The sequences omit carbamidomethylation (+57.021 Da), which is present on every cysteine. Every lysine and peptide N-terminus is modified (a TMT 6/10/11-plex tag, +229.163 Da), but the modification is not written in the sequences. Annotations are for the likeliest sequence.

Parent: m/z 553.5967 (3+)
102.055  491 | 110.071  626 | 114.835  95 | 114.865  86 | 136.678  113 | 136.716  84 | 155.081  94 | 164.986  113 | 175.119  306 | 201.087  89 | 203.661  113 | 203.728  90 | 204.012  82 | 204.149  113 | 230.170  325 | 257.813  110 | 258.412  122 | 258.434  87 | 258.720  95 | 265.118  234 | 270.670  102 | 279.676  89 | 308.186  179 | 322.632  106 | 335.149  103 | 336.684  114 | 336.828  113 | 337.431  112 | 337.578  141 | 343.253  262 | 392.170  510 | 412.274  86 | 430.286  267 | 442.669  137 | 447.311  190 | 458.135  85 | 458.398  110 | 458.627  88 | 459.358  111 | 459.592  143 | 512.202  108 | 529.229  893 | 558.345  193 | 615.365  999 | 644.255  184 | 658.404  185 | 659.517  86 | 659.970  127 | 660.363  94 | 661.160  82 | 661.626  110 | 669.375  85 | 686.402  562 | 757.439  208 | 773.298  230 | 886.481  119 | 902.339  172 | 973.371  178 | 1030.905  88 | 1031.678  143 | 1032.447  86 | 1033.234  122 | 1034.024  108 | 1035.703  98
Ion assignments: imm. E at 102.06, imm. H at 110.07, y1 at 175.12, int. AE at 201.09, tag ion at 230.17, y4(2+) at 265.12, y5(2+) at 322.63, y2 at 335.15, b1 at 343.25, y3 at 392.17, b2-H2O at 412.27, b2 at 430.29, y7-H2O(2+) at 442.67, y4-NH3 at 512.20, y4 at 529.23, b3 at 558.35, b4 at 615.37, y5 at 644.26, a5 at 658.40, b5-NH3 at 669.38, b5 at 686.40, b6 at 757.44, y6 at 773.30, b7 at 886.48, y7 at 902.34, y8 at 973.37
Possible sequences: {"LSQGAAEEDHGCR": "99%"}
PTMs: only the fixed ones
Calculated mass: 1657.7681 Da
Precursor mass error: +0.1 ppm
Share of listed intensity explained: 65%
Backbone bonds with an ion: 12 of 12
Organism: Mus musculus
Measured neutral mass: 1657.768 Da
Residues the ladder does not order: none

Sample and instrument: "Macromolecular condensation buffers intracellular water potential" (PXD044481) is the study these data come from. The sample was taken from Mus musculus. The enzyme used for digestion was trypsin. The fragmentation method was HCD, and the measurements were made on Q Exactive.